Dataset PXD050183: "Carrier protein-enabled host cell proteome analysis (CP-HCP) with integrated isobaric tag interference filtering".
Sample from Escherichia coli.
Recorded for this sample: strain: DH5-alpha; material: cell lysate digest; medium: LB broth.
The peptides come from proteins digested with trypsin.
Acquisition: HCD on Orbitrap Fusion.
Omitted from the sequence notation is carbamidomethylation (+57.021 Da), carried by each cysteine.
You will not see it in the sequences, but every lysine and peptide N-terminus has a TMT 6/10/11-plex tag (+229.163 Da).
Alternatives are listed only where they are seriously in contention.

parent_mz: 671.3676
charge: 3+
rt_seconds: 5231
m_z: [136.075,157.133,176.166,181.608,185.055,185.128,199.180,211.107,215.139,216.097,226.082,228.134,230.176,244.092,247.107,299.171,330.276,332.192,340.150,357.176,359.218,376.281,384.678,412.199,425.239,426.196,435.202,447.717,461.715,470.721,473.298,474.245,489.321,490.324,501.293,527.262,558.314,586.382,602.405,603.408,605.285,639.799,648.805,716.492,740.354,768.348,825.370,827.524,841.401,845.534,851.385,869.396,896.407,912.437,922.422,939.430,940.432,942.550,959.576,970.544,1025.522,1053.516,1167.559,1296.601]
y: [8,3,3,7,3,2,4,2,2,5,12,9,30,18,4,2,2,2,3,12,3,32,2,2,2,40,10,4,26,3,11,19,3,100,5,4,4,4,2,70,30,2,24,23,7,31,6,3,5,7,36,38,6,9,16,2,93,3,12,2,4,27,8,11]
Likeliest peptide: EDMYTAINELINK (99%)
Modifications: only the fixed ones
Molecular formula: C83[13C]8H148N18[15N]2O28S
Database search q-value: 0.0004
Organism: Escherichia coli
Neutral mass: 2011.081 Da
Peptide ends: one end was not made by the enzyme
Assigned peaks: 376.281 = y1, 490.324 = y2, 603.408 = y3, 716.492 = y4, 845.534 = y5, 959.576 = y6, 359.218 = b1, 474.245 = b2, 605.285 = b3, 768.348 = b4, 869.396 = b5, 940.432 = b6, 1053.516 = b7, 1167.559 = b8, 1296.601 = b9, 473.298 = y2-NH3, 586.382 = y3-NH3, 827.524 = y5-H2O, 942.550 = y6-NH3, 851.385 = b5-H2O, 922.422 = b6-H2O, 740.354 = a4, 841.401 = a5, 912.437 = a6, 1025.522 = a7, 157.133 = internal AI-CO, 185.128 = internal AI, 216.097 = internal NE-CO, 226.082 = internal NE-H2O, 228.134 = internal IN, 244.092 = internal NE, 299.171 = internal AIN, 357.176 = internal INE, 136.075 = immonium Y